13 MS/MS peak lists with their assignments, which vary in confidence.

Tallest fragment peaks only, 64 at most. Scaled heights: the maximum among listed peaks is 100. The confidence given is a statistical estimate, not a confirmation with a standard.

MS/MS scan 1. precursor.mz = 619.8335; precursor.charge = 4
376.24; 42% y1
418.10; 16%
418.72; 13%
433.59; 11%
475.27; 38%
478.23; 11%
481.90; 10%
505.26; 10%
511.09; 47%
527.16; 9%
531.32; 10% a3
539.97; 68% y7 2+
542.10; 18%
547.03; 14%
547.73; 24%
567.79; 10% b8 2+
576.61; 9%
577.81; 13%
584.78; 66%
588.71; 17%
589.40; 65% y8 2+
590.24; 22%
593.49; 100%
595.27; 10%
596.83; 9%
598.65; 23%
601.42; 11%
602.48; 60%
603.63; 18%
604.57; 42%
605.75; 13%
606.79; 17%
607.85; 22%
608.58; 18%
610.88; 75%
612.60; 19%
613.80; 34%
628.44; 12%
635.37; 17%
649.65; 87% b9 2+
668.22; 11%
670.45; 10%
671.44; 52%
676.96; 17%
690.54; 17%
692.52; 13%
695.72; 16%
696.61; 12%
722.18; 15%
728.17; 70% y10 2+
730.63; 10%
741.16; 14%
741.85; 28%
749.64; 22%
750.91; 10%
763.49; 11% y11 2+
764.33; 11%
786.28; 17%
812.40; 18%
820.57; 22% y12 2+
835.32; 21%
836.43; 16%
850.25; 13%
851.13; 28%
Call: (+229.16)-LTDYINANYVDGYNRPK(+229.16) with an M+2 precursor, secure
Modifications: a TMT 6/10/11-plex tag on the N-terminus and a TMT 6/10/11-plex tag on K17 | Molecular formula: C106[13C]8H174N26[15N]2O33 | Precursor neutral mass: 2475.305 Da (M+2 peak) | Stretches of unproven order: L1-I5, D11-P16

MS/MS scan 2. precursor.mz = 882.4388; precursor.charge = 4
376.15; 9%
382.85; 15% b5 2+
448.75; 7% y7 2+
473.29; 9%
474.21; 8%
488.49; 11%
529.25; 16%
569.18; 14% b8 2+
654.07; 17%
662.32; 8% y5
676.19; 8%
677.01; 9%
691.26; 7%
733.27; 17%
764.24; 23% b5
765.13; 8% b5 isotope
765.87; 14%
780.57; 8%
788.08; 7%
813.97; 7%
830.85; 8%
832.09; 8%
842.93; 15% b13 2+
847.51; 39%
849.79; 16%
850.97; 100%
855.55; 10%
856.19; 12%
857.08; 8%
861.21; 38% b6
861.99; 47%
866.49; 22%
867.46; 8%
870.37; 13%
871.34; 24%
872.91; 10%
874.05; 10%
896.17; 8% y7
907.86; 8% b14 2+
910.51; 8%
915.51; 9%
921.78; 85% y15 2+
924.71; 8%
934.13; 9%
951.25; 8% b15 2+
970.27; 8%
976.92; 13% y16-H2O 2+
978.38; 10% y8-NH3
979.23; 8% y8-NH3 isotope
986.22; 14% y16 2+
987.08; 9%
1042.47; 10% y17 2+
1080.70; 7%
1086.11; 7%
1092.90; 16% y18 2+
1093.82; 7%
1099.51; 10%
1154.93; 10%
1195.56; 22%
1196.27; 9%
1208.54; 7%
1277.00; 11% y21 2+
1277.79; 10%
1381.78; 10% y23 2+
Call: (+229.16)-VHGQLPLYGM(+15.99)TIEESEEEWGVPHC(+57.02)LTLR with an M+1 precursor, probable
Modifications: a TMT 6/10/11-plex tag on the N-terminus, oxidation on M10 and carbamidomethylation on C24 | Molecular formula: C153[13C]4H242N39[15N]O48S2 | Precursor neutral mass: 3525.726 Da (M+1 peak) | Stretches of unproven order: V1-L5, G9-M10, E16-V21, P22-H23, C24-R28

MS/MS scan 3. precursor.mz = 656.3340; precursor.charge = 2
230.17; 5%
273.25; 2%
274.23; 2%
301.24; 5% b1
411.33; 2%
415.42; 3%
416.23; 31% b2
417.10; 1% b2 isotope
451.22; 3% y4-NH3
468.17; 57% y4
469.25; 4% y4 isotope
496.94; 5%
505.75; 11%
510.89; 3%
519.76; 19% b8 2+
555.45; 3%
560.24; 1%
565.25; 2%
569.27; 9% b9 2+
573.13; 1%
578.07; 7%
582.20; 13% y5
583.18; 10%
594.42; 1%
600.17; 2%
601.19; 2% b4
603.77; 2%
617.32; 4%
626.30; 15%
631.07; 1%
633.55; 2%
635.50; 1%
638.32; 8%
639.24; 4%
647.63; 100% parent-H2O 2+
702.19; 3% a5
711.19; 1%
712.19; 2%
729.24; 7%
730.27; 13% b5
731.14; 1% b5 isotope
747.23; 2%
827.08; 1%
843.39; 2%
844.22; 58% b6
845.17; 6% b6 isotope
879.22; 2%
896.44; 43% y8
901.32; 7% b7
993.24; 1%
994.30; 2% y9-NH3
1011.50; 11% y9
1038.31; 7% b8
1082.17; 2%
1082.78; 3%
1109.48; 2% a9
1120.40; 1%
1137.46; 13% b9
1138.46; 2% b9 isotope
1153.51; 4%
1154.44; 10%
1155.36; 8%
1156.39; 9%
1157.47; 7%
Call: (+229.16)-AN(+0.98)GQENGHVR, secure
Modifications: a TMT 6/10/11-plex tag on the N-terminus and deamidation on N2 | Molecular formula: C50[13C]4H87N18[15N]O19 | Precursor neutral mass: 1310.653 Da | Stretches of unproven order: G3-Q4

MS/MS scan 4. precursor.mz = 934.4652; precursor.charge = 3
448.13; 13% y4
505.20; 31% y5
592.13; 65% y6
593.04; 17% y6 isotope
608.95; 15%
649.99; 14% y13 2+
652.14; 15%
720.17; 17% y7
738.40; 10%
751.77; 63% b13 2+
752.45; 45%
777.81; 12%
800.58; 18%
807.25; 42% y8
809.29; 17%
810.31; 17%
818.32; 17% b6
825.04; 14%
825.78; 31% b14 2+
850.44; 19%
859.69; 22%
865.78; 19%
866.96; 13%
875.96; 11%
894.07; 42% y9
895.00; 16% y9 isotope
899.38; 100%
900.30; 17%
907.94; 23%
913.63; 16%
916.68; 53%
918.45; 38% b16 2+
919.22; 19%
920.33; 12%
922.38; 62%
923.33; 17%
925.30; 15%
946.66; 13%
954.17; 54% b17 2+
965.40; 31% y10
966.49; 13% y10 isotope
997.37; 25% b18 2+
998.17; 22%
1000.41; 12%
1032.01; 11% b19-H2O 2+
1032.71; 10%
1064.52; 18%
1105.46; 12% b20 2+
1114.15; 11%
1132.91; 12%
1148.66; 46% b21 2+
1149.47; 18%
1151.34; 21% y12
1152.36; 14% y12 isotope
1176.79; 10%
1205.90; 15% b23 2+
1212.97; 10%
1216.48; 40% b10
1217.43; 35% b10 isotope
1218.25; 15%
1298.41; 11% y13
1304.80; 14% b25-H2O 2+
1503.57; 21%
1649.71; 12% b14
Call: (+229.16)-TSVTSLLDGLSQAFGEASSQSGGTDR with an M+1 precursor, probable
Modifications: a TMT 6/10/11-plex tag on the N-terminus | Molecular formula: C113[13C]4H191N32[15N]O46 | Precursor neutral mass: 2800.374 Da (M+1 peak) | Stretches of unproven order: T1-L6, L7-L10, S11-A13, G15-E16, T24-R26

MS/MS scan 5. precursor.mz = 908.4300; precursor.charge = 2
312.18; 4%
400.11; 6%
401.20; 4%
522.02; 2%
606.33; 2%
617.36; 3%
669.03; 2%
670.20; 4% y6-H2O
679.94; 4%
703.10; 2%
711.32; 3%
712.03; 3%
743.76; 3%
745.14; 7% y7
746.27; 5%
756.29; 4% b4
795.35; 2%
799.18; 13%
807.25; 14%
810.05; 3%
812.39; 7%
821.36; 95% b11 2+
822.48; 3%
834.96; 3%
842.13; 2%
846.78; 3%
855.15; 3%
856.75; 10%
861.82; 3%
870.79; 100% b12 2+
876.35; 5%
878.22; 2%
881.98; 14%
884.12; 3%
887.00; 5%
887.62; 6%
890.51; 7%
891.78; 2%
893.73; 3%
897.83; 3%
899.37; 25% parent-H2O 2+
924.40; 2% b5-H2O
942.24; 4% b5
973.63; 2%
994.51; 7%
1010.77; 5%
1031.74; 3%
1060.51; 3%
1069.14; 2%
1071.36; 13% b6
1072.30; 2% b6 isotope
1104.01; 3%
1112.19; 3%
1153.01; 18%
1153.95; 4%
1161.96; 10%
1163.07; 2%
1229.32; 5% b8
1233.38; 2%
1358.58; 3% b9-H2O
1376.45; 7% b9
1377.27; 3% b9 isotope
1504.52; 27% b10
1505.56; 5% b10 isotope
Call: (+229.16)-EYFSWEGTFQHVG, secure
Modifications: a TMT 6/10/11-plex tag on the N-terminus | Molecular formula: C83[13C]4H115N18[15N]O24 | Precursor neutral mass: 1814.845 Da | Termini: one end was not made by the enzyme | Stretches of unproven order: E1-S4, G7-T8

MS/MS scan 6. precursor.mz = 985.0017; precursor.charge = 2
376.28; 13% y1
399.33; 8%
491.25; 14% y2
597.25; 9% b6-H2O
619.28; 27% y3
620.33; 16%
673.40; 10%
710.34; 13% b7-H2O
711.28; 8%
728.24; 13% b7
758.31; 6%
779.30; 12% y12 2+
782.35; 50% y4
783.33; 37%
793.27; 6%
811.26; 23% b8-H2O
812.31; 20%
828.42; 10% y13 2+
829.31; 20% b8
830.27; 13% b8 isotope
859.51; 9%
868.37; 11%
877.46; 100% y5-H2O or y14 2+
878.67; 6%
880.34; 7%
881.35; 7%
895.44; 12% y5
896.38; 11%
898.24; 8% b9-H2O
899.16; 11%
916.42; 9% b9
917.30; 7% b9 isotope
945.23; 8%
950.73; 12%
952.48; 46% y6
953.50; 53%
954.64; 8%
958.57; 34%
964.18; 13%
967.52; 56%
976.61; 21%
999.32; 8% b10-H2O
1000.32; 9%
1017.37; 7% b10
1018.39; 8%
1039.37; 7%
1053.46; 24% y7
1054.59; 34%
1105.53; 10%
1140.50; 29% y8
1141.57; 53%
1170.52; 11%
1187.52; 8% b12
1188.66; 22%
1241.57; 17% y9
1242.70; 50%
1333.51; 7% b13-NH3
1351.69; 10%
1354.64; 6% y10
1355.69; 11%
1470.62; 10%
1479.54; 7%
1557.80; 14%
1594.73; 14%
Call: ESPVSDLTSTGLYQDK(+229.16), secure
Modifications: a TMT 6/10/11-plex tag on K16 | Molecular formula: C82[13C]4H138N19[15N]O32 | Precursor neutral mass: 1967.989 Da | Stretches of unproven order: E1-P3, S5-D6

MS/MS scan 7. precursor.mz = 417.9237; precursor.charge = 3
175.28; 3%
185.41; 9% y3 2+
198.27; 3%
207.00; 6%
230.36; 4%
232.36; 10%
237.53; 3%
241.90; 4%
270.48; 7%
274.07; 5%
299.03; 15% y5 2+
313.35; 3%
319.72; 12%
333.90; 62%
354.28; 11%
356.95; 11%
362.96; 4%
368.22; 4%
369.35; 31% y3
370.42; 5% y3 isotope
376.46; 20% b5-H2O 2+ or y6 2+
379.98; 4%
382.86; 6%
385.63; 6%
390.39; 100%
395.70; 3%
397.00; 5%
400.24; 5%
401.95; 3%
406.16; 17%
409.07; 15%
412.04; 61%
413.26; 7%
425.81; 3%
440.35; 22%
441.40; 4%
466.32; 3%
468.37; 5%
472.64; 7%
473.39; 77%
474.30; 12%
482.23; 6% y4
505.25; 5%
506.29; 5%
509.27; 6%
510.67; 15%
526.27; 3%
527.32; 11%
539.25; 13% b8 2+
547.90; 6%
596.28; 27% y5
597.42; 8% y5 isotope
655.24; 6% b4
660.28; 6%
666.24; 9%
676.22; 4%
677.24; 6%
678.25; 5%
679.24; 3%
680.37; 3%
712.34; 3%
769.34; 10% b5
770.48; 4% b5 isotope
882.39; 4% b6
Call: (+229.16)-ATPRNLPPR with an M+1 precursor, probable
Modifications: a TMT 6/10/11-plex tag on the N-terminus | Molecular formula: C52[13C]4H96N17[15N]O14 | Precursor neutral mass: 1250.749 Da (M+1 peak) | Stretches of unproven order: A1-R4

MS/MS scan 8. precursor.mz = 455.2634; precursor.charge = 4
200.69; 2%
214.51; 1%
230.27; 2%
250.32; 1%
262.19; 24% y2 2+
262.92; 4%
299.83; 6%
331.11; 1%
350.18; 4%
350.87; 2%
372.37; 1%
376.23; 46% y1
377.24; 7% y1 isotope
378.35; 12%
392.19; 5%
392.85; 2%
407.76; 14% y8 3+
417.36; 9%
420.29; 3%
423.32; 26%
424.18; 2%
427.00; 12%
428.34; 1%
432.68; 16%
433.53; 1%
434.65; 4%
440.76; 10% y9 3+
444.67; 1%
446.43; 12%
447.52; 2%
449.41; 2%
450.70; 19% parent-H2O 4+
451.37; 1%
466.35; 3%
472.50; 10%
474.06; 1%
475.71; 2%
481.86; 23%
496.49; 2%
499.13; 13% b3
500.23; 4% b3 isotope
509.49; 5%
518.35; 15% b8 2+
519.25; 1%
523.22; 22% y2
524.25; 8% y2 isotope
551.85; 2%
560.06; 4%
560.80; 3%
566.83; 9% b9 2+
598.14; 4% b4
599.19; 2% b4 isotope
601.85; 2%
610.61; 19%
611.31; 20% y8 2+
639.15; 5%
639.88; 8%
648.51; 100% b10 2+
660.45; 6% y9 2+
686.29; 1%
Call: (+229.16)-TPAVTQHAPYFK(+229.16), secure
Modifications: a TMT 6/10/11-plex tag on the N-terminus and a TMT 6/10/11-plex tag on K12 | Molecular formula: C80[13C]8H134N18[15N]2O21 | Precursor neutral mass: 1817.024 Da | Termini: one end was not made by the enzyme | Stretches of unproven order: T1-A3, T5-A8

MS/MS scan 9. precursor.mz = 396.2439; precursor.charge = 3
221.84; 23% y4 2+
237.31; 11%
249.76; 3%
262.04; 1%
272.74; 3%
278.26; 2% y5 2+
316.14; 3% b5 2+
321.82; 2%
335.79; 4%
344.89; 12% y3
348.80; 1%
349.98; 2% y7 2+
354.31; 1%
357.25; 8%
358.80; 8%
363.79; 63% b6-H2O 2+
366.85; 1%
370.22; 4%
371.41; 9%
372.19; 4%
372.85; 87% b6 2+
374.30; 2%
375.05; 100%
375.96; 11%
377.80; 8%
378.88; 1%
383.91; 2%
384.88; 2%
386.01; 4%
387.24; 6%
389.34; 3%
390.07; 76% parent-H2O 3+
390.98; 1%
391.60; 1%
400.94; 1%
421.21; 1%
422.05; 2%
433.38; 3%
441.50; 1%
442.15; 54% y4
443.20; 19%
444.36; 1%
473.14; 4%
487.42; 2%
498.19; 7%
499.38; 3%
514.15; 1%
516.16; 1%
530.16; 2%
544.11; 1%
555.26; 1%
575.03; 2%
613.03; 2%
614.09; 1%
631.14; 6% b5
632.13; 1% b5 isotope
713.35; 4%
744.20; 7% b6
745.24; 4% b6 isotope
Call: (+229.16)-ASVGSLPGLR with an M+1 precursor, secure
Modifications: a TMT 6/10/11-plex tag on the N-terminus | Molecular formula: C49[13C]4H93N14[15N]O15 | Precursor neutral mass: 1185.710 Da (M+1 peak) | Stretches of unproven order: A1-V3, G4-S5, G8-R10

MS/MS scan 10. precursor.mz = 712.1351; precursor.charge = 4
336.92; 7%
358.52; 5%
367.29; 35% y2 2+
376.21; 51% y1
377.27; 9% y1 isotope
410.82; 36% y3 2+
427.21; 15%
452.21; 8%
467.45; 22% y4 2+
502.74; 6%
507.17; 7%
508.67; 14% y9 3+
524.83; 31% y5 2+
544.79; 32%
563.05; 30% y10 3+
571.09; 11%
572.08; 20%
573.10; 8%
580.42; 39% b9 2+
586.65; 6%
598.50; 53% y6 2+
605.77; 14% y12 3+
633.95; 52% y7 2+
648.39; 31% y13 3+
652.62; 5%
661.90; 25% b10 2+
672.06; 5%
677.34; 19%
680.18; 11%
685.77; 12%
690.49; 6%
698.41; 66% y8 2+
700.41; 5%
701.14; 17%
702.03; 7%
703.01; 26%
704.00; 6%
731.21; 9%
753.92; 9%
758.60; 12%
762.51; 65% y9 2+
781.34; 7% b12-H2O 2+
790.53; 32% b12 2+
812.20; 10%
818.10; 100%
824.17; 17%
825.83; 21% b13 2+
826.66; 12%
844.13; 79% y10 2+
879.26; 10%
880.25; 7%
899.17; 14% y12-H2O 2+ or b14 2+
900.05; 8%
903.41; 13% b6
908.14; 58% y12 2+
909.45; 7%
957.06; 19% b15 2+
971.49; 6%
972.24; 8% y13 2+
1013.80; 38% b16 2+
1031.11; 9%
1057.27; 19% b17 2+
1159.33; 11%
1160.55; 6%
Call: (+229.16)-QTIEN(+0.98)SQGAYQEAFDISK(+229.16)K(+229.16), uncertain; else (+229.16)-Q(+0.98)TIENSQGAYQEAFDISK(+229.16)K(+229.16), uncertain
These differ only in where the modification sits.
Precursor neutral mass: 2844.511 Da

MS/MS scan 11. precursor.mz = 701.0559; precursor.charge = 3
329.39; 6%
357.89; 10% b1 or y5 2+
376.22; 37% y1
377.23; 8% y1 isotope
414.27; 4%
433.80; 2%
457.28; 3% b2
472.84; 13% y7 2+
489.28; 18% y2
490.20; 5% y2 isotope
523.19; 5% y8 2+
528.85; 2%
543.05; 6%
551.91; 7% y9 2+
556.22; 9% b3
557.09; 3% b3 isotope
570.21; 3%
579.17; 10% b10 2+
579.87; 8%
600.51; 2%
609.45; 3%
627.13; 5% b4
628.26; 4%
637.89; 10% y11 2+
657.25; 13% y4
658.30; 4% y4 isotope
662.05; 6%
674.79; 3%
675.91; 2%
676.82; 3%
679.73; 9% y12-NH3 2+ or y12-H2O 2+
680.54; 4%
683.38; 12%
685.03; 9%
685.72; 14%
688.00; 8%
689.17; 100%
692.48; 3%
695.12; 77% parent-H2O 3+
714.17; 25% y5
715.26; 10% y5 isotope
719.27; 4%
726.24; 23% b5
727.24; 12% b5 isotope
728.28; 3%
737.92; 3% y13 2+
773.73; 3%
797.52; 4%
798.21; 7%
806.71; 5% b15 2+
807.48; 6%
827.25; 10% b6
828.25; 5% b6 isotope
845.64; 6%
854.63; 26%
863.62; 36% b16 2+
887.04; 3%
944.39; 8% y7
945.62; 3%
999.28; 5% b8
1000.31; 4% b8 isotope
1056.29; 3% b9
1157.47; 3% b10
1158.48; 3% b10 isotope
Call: (+229.16)-QVVAVTGDGTN(+0.98)DGPALK(+229.16), probable
Modifications: a TMT 6/10/11-plex tag on the N-terminus, deamidation on N11 and a TMT 6/10/11-plex tag on K17 | Molecular formula: C85[13C]8H155N21[15N]2O31 | Precursor neutral mass: 2100.146 Da | Stretches of unproven order: Q1-V2, G7-D8, N11-D12, P14-A15

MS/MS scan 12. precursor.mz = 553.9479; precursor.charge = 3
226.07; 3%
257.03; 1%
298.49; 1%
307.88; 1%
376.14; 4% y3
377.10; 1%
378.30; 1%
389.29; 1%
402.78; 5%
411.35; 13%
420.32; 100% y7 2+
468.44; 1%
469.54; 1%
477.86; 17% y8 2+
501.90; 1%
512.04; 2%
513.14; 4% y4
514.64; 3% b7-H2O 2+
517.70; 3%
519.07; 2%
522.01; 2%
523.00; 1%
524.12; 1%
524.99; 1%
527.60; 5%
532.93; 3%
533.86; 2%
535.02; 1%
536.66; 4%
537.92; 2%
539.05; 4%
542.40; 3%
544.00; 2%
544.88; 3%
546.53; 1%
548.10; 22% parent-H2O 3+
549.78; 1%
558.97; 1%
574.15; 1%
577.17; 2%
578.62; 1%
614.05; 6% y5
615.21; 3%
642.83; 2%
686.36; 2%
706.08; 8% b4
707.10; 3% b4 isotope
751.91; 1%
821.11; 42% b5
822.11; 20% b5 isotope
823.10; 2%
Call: (+229.16)-FSLEDPQTHSNR, secure
Modifications: a TMT 6/10/11-plex tag on the N-terminus | Molecular formula: C68[13C]4H111N20[15N]O24 | Precursor neutral mass: 1658.822 Da | Termini: one end was not made by the enzyme | Stretches of unproven order: F1-E4, P6-Q7, S10-R12

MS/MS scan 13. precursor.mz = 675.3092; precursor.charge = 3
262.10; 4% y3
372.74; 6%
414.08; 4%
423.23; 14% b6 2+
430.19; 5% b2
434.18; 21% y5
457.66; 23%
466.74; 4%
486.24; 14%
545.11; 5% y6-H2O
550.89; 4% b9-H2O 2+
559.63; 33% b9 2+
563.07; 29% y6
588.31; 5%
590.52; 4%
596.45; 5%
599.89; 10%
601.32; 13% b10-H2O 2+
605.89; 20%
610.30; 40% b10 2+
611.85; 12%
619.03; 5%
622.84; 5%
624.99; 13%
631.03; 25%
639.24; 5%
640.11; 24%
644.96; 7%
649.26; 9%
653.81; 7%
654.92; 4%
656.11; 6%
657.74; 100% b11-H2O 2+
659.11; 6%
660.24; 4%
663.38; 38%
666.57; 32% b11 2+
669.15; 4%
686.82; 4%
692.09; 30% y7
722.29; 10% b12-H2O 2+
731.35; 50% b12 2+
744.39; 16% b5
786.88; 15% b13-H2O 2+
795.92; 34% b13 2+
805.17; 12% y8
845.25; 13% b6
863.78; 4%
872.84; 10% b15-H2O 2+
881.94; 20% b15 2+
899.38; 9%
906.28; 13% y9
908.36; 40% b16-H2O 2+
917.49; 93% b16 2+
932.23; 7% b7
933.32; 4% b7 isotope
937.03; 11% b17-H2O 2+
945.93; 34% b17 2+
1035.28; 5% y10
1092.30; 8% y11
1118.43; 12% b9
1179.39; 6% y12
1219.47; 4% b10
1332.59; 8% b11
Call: (+229.16)-TVENATSGETLEEN(+0.98)GAGD, probable
Modifications: a TMT 6/10/11-plex tag on the N-terminus and deamidation on N14 | Molecular formula: C78[13C]4H131N20[15N]O38 | Precursor neutral mass: 2022.906 Da | Stretches of unproven order: T1-V2, E3-A5, N14-G15

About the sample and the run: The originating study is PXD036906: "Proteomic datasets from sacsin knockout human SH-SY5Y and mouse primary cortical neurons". Organism(s): Mus musculus. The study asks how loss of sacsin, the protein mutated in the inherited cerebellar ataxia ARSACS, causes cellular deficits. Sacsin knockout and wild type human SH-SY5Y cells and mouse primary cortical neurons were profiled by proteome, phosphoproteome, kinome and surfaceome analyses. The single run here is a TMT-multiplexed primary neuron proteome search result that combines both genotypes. Digested with trypsin. Tandem mass spectra were obtained by CID. Fragment m/z values are accurate only to about 0.5.